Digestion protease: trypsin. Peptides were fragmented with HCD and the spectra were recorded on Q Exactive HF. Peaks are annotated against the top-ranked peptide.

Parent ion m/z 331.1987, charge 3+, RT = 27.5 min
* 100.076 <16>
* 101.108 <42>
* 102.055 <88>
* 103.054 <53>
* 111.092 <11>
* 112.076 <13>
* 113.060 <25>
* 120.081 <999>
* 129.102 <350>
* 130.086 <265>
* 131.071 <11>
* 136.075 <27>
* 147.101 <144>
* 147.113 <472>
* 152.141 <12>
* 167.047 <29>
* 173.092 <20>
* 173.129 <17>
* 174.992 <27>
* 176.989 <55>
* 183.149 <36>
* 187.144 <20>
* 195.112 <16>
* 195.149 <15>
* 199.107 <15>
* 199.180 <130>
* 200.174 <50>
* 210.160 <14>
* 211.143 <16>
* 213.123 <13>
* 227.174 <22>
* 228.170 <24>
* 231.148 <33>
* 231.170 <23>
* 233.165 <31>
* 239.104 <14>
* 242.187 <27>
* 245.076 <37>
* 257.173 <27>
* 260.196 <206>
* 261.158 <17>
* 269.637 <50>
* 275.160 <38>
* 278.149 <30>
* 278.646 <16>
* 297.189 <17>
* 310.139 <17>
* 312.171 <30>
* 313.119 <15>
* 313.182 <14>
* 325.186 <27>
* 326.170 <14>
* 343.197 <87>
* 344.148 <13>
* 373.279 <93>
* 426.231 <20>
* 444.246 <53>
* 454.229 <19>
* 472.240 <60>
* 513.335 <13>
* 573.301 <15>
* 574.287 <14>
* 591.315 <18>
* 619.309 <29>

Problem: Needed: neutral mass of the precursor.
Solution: Applying (m/z − 1.00728) × 3 yields 990.574 Da.

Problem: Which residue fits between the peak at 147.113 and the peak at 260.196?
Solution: The residue matching the gap of 113.083 is leucine or isoleucine (L/I), residue mass 113.084.

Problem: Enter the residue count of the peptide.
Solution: 8 residues in total.

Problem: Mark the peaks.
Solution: y1 at 147.113, y2 at 260.196, y3 at 373.279, y3^2+ at 187.144, b2 at 228.170, b3 at 343.197, b4 at 472.240, b5 at 619.309, y1-H2O at 129.102, y1-NH3 at 130.086, y2-H2O at 242.187, b2-H2O at 210.160, b2-NH3 at 211.143, b3-H2O at 325.186, b3-NH3 at 326.170, b4-H2O at 454.229, a1 at 101.108, a2 at 200.174, a4 at 444.246, a5 at 591.315, internal-LI-CO at 199.180, internal-LI at 227.174, internal-FL-CO at 233.165, internal-DE at 245.076, internal-FL at 261.158, internal-VDE at 344.148, imm E at 102.055, imm F at 120.081

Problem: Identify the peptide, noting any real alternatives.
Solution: KVDEFLIK
Reliability: very strong, 99%

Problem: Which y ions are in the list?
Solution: y1, y2 and y3.

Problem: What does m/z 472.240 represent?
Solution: The ion observed at m/z 472.240 is b4. It represents the first 4 residues (KVDE), charge 1+.

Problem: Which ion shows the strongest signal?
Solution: What appears at m/z 120.081 is imm F, namely the immonium ion of phenylalanine.